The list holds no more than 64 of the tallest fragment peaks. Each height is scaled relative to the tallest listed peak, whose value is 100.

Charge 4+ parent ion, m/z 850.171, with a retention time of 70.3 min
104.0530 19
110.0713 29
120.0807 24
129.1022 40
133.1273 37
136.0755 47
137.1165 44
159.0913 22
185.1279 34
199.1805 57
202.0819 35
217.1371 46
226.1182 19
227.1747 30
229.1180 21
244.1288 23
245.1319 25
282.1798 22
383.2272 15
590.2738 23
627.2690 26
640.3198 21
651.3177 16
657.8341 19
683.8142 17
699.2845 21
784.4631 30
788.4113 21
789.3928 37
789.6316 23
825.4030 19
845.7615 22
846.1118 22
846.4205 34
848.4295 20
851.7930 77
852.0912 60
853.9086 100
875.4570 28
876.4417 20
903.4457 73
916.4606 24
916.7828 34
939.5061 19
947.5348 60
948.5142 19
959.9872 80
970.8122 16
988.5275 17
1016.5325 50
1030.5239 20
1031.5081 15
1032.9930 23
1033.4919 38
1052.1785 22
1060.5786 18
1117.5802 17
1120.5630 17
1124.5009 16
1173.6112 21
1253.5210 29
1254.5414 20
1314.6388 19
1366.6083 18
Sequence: MIDKYASEDAELLLVGNKLDC[Carbamidomethyl]ETDREITR (90%)
Elemental formula: C143H237N39O52S2
Share of listed intensity explained: 36%
Bond coverage: 11 of 28
Explained peaks:
* 590.2738 = y(9)++
* 825.4030 = y(13)++
* 853.9086 = y(14)++
* 903.4457 = y(15)++
* 959.9872 = y(16)++
* 640.3198 = y(16)+++
* 1016.5325 = y(17)++
* 916.4606 = y(24)+++
* 970.8122 = y(25)+++
* 245.1319 = b(2)+
* 651.3177 = b(5)+
* 1124.5009 = b(10)+
* 1253.5210 = b(11)+
* 627.2690 = b(11)++
* 1366.6083 = b(12)+
* 683.8142 = b(12)++
* 846.4205 = b(15)++
* 217.1371 = a(2)+
* 104.0530 = immonium M
* 136.0755 = immonium Y

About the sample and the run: The sample was taken from Homo sapiens. The sample: extract: whole proteome; method: triplex SILAC (light/medium/heavy), basic reversed-phase fractionation, Q Exactive; silac mix: light lenalidomide 1 uM, medium lenalidomide 10 uM, heavy DMSO; fraction: 04. Digestion enzyme: trypsin. How were the ions fragmented? By HCD.